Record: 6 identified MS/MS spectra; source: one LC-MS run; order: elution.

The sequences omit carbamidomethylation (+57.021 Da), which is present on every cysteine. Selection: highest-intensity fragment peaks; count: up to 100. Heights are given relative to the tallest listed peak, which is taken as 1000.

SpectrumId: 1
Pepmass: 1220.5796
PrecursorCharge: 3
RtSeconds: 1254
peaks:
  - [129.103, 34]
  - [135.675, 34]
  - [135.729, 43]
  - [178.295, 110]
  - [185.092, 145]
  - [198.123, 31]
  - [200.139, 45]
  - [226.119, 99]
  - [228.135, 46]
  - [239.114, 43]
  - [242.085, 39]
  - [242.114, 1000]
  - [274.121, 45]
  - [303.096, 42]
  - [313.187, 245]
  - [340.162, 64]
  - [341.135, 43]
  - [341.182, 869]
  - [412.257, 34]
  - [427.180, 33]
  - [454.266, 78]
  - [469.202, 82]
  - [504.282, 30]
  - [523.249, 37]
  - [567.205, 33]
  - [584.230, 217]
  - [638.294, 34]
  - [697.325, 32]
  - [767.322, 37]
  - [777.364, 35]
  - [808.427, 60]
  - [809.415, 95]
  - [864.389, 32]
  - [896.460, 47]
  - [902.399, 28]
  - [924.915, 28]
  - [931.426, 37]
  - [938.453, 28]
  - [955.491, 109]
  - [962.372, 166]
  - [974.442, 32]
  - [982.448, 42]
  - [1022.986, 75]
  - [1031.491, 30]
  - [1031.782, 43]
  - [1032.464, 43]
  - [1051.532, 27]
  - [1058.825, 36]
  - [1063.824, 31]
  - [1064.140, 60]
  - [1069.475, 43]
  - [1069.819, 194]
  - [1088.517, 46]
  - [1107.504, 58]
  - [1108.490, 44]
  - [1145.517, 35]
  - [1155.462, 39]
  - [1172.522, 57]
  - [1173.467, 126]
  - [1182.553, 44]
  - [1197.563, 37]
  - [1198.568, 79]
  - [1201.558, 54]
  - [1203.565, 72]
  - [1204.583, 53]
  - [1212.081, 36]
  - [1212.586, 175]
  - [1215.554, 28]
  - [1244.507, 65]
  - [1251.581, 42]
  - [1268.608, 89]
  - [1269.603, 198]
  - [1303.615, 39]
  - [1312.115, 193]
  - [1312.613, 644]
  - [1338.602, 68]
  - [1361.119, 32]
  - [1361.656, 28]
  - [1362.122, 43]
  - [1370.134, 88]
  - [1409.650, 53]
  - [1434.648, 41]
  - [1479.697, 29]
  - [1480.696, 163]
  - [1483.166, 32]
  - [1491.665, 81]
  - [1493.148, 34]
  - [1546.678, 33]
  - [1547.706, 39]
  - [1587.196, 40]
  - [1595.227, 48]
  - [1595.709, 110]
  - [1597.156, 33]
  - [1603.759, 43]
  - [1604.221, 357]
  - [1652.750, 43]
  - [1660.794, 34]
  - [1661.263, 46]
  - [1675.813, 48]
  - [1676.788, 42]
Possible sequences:
#1 (+42.01)-AAGVLPQNEDPYSTLVNSSGHAAHMDENSGRPAPK [90%]
PTMs: acetylation on the N-terminus; Theoretical neutral mass: 3658.7070 Da; Bond coverage: 15 of 34
Ion assignments: 129.103 is y1-H2O; 185.092 is b2; 198.123 is int(PQ-CO); 226.119 is int(PQ); 228.135 is int(AGV); 242.114 is b3; 313.187 is y6++; 340.162 is int(PQN); 341.182 is b4; 412.257 is y4; 454.266 is b5; 469.202 is int(PQNE); 584.230 is int(PQNED); 808.427 is y8-H2O; 809.415 is y8-NH3; 924.915 is y18++; 938.453 is y9-NH3; 955.491 is y9; 1031.491 is y20++; 1201.558 is y11; 1303.615 is y25-NH3++; 1312.115 is y25++; 1338.602 is y12; 1361.119 is y26-NH3++; 1409.650 is y13; 1480.696 is y14; 1546.678 is b30++; 1595.227 is y30-NH3++

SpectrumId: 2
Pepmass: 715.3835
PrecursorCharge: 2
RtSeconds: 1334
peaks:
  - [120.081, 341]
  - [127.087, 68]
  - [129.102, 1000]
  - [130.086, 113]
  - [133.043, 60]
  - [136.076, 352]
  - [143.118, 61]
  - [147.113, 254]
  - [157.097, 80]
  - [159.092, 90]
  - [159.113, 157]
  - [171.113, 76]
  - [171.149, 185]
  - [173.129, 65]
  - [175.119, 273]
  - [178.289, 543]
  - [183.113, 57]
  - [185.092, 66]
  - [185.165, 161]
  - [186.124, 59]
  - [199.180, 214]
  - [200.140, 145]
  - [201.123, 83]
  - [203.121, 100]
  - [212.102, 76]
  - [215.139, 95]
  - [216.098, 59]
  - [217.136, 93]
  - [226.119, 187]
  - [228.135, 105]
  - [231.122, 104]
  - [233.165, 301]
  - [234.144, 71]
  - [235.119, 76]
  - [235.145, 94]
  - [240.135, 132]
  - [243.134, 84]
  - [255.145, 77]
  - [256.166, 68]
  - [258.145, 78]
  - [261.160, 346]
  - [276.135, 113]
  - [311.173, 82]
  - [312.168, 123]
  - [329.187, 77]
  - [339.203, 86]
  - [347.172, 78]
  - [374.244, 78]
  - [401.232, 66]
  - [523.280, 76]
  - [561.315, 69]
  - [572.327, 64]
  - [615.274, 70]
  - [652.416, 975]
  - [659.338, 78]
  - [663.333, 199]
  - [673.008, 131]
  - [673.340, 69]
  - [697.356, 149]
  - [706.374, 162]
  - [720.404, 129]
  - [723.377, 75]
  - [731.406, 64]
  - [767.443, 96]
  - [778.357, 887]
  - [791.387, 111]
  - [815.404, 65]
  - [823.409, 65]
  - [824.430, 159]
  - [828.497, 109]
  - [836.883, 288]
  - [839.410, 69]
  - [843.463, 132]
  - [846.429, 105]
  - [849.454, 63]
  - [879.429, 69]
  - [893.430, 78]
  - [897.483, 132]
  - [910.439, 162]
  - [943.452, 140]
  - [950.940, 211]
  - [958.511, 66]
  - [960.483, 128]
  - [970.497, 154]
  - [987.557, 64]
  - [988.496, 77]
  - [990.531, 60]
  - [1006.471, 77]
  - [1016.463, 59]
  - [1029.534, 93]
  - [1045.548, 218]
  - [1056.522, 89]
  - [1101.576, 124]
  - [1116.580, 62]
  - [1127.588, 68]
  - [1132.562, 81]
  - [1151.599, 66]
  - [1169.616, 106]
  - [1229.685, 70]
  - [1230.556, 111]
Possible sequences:
#1 LMRFDDPLLGPR [99%]
PTMs: none; Theoretical neutral mass: 1428.7548 Da; Bond coverage: 6 of 11
Ion assignments: 120.081 is imm. F; 175.119 is y1; 217.136 is a2; 255.145 is y2-NH3; 312.168 is y3-NH3; 401.232 is b3; 652.416 is y6; 663.333 is b5; 706.374 is precursor-H2O++; 767.443 is y7; 778.357 is b6; 970.497 is b8-H2O; 988.496 is b8; 1029.534 is y9; 1101.576 is b9

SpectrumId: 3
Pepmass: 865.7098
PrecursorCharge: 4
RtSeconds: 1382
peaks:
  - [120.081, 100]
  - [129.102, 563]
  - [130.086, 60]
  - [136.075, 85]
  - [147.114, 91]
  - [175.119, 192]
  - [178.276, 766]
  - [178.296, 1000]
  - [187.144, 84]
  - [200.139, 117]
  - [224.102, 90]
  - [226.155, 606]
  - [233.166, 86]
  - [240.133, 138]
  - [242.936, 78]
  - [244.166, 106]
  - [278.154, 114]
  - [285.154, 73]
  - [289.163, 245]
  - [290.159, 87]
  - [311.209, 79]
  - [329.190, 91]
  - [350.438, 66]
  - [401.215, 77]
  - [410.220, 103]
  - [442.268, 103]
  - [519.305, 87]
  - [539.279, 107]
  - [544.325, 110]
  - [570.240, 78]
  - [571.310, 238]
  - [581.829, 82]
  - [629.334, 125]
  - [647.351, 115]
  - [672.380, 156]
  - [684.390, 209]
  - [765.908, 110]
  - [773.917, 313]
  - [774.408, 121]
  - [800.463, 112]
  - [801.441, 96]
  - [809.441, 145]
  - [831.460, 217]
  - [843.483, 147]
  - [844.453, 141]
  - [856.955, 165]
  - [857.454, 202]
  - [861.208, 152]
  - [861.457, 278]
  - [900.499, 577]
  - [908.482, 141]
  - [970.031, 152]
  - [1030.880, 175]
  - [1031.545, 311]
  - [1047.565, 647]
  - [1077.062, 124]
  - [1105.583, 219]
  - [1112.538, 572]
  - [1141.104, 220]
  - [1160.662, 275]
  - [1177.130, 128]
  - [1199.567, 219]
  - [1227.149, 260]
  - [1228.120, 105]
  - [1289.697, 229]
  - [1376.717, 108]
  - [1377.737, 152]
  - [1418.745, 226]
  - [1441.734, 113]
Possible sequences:
#1 GSPKPAAVEAVTAAGSQHIQTLTDEVTKQGNVVR [90%]
PTMs: none; Theoretical neutral mass: 3458.8118 Da; Bond coverage: 12 of 33
Ion assignments: 175.119 is y1; 224.102 is b3-H2O; 240.133 is int(PAA); 410.220 is b9-H2O++; 544.325 is y5; 672.380 is y6; 800.463 is y7; 844.453 is y15++; 861.208 is precursor-H2O++++; 861.457 is precursor-NH3++++; 908.482 is b10; 1030.880 is y30+++; 1077.062 is y19++; 1105.583 is y20++; 1141.104 is y21++; 1227.149 is y23++; 1289.697 is b15-H2O; 1376.717 is y26++
Apparently also in the isolation window: IAKEEIFGPVQQIMK [z=2] - 147.114 is y1; 278.154 is y2; 442.268 is b4; 571.310 is b5; 647.351 is y5; 684.390 is b6; 831.460 is b7; 900.499 is y8; 1047.565 is y9; 1418.745 is y12

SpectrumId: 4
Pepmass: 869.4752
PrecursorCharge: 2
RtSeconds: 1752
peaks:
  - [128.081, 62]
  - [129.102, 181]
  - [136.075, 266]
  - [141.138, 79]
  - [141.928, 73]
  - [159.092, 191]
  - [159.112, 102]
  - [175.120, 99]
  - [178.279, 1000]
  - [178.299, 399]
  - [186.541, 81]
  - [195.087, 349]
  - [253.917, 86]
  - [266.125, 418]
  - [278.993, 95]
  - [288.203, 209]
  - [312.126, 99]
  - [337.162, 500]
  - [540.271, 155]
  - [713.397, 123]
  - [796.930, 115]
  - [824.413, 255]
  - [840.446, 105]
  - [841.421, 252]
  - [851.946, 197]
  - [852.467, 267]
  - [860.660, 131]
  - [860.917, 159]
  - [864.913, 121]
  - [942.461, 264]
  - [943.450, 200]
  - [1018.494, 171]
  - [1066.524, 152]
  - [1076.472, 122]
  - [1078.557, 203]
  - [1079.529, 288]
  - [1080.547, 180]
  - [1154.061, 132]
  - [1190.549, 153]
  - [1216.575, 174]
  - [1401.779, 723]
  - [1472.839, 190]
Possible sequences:
#1 GHAAPILYAVWVEVGR [90%]
PTMs: none; Theoretical neutral mass: 1736.9362 Da; Bond coverage: 5 of 15
Ion assignments: 136.075 is imm. Y; 159.092 is imm. W; 175.120 is y1; 195.087 is b2; 266.125 is b3; 337.162 is b4; 1078.557 is y9; 1401.779 is y12; 1472.839 is y13

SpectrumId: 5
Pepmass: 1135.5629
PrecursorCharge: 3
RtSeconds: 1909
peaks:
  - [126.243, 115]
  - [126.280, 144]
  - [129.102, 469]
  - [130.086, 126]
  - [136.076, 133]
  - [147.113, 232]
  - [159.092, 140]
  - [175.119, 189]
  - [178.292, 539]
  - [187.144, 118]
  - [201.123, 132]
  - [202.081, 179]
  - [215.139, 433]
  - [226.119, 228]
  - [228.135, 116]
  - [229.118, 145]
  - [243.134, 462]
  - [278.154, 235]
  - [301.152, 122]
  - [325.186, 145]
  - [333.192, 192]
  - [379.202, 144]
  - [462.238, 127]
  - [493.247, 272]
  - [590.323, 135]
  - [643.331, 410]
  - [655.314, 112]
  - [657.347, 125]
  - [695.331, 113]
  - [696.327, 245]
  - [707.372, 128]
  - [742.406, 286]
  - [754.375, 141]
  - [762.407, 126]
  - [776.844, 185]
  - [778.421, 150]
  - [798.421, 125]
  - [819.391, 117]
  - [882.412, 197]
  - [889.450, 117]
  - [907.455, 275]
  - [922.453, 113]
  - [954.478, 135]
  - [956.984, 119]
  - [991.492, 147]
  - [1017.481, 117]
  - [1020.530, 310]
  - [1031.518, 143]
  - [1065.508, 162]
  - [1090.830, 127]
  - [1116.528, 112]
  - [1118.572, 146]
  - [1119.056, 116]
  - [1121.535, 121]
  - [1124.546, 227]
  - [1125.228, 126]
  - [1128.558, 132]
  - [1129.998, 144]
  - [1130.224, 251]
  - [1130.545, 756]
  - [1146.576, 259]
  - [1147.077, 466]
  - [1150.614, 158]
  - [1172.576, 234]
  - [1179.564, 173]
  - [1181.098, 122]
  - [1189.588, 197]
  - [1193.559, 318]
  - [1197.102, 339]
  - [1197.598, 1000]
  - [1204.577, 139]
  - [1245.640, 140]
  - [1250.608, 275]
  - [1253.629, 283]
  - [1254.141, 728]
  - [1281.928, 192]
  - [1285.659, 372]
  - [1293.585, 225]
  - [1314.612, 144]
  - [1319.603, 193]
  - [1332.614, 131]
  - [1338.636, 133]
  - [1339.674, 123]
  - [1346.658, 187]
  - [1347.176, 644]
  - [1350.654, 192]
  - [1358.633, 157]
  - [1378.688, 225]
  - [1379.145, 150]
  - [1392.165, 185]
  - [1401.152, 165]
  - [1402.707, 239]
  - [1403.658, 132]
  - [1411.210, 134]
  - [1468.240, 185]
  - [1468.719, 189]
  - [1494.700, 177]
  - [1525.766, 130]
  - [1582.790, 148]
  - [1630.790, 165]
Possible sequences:
#1 ELLDNQWLTGNTLSSARPTNVLEMMKEWK [90%]
PTMs: none; Theoretical neutral mass: 3403.6904 Da; Bond coverage: 8 of 28
Ion assignments: 129.102 is y1-H2O; 130.086 is y1-NH3; 147.113 is y1; 159.092 is imm. W; 215.139 is a2; 243.134 is b2; 333.192 is y2; 462.238 is y3; 590.323 is y4; 695.331 is b6-H2O; 696.327 is b6-NH3; 1146.576 is y20++; 1147.077 is b21-H2O++; 1197.102 is y21++; 1253.629 is y22++; 1254.141 is y22++ M+1

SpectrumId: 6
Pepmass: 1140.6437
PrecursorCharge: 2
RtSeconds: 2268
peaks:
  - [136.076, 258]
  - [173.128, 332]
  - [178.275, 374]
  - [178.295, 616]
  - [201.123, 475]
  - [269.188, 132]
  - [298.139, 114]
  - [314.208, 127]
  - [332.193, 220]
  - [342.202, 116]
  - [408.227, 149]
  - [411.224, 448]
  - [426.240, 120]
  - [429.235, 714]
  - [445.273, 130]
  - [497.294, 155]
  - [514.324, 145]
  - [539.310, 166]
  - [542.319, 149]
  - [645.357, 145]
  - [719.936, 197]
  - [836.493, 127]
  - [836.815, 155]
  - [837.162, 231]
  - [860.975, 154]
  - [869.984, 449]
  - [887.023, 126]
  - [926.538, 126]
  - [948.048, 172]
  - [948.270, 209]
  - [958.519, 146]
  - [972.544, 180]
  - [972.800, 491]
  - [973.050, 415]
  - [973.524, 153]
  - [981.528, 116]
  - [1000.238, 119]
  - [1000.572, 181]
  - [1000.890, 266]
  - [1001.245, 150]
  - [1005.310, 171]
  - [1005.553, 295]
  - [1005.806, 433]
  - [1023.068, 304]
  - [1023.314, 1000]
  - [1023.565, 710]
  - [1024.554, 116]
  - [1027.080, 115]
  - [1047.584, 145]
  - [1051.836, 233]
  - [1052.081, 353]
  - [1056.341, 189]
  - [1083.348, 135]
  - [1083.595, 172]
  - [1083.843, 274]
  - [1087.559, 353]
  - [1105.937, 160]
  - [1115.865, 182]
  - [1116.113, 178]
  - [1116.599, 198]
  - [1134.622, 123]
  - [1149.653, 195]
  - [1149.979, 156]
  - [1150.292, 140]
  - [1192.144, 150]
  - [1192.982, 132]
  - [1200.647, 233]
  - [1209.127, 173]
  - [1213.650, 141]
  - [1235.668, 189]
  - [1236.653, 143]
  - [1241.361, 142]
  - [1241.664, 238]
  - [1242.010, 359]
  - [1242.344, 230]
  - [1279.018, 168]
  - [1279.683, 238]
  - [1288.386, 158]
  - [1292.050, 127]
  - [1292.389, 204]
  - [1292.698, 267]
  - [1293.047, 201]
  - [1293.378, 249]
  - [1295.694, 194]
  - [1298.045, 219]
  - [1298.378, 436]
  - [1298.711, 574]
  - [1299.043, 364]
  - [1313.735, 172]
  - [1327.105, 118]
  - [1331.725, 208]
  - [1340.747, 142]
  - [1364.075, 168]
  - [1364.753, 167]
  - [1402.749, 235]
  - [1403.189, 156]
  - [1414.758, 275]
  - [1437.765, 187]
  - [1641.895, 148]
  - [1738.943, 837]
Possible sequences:
#1 SLLDLPGGLTLIEAELAELGQK [99%]
PTMs: none; Theoretical neutral mass: 2279.2624 Da; Bond coverage: 12 of 21
Ion assignments: 173.128 is a2; 201.123 is b2; 314.208 is b3; 332.193 is y3; 342.202 is int(LLD); 411.224 is b4-H2O; 429.235 is b4; 445.273 is y4; 514.324 is a5; 542.319 is b5; 645.357 is y6; 860.975 is y17-H2O++; 869.984 is y17++; 958.519 is y9; 1087.559 is y10; 1200.647 is y11; 1313.735 is y12; 1641.895 is y16; 1738.943 is y17

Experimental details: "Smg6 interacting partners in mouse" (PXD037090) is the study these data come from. This one is from Mus musculus. Conditions of this sample: material: chromatoid body from testis; genotype: control (Smg6 floxed, Ngn3-Cre negative); extract: DDX4 immunoprecipitation (chromatoid body isolation). Proteins were cut into peptides with trypsin. Fragmentation by HCD; spectra measured on LTQ Orbitrap Elite.